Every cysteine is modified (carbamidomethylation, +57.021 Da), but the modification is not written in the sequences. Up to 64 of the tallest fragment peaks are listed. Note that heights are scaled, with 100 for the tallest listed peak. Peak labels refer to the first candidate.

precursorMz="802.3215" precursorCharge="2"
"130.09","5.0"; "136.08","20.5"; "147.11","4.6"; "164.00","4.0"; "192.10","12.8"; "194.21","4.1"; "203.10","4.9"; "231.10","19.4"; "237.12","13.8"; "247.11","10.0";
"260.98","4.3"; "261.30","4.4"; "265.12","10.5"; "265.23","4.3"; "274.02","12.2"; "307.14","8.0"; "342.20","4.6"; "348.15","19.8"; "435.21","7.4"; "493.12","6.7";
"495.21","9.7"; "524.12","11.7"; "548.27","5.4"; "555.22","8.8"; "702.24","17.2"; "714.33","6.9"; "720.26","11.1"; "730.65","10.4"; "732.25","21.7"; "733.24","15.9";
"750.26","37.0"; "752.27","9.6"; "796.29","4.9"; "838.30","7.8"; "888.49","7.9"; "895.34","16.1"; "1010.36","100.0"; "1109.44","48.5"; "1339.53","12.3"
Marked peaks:
147.11,y1 +K
307.14,y2 +C
435.21,y3 +Q
838.30,y6 +NCE
895.34,y7 +G
1010.36,y8 +N[Deamidated]
1109.44,y9 +V
555.22,y9^2
1339.53,y11 +TE
265.12,b2 +YT
495.21,b4 +TE
130.09,y1-NH3
247.11,b2-H2O
348.15,b3-H2O
237.12,a2
203.10,internal TT
231.10,internal TE
136.08,immonium Y
Best candidate: YTTEVN[Deamidated]GNCEQCK
Probability correct: 99%
Calculated mass: 1602.6290 Da
Error: -0.4 ppm
Cleavages seen: 8 of 12
Neutral mass: 1602.628 Da

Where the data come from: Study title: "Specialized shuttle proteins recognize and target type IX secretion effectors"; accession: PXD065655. The sample analysed here came from Flavobacterium johnsoniae. Recorded for this sample: strain: CJ1827 (streptomycin-resistant derivative of ATCC 17061); material: cell lysate; medium: Casitone Yeast Extract (CYE); extract: anti-GFP co-immunoprecipitation after DSSO cross-linking. The digest was prepared with trypsin. Data were collected on Q Exactive Plus. Peaks come from MaxQuant's processed lists, in which most multiply charged fragments are given as 1+.